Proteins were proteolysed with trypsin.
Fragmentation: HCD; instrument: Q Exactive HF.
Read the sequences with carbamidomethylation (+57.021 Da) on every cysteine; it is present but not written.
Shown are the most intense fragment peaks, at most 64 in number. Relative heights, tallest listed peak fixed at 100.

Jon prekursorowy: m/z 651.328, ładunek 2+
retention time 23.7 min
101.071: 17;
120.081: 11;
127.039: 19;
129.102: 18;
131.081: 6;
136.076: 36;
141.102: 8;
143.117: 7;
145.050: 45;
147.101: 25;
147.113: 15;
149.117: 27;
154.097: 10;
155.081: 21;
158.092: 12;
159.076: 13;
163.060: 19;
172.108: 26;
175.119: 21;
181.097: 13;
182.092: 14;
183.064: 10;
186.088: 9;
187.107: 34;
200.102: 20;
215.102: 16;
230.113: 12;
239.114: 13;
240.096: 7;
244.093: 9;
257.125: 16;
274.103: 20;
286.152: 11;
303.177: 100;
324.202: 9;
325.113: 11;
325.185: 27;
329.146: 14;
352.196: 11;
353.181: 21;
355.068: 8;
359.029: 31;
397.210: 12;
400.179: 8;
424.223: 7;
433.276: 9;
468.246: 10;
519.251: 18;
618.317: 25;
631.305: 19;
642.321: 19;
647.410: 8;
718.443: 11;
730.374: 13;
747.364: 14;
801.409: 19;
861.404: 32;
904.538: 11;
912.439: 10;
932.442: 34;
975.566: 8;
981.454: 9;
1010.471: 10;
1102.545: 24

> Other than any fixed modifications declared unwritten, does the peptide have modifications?
No modification to report.

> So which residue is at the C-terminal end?
Arginine, i.e. R.

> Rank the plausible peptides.
1. QAGLANEVTDQR | 0.99

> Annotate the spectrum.
* 101.07 = a1
* 158.09 = y1-NH3
* 172.11 = a2
* 175.12 = y1
* 182.09 = b2-H2O
* 186.09 = AN internal
* 200.10 = b2
* 239.11 = b3-H2O
* 240.10 = b3-NH3
* 244.09 = NE internal
* 257.13 = b3
* 286.15 = y2-NH3
* 303.18 = y2
* 352.20 = b4-H2O
* 353.18 = b4-NH3
* 519.25 = y4
* 618.32 = y5
* 642.32 = p-H2O++
* 747.36 = y6
* 861.40 = y7
* 932.44 = y8
* 981.45 = b10-H2O
* 1102.55 = y10
Probable second peptide in the scan: TGDTQAVYASYK [z=2] - y1 147.11, b2 159.08, b3 274.10, y3 397.21, y4 468.25, y5 631.31, y6 730.37, y7 801.41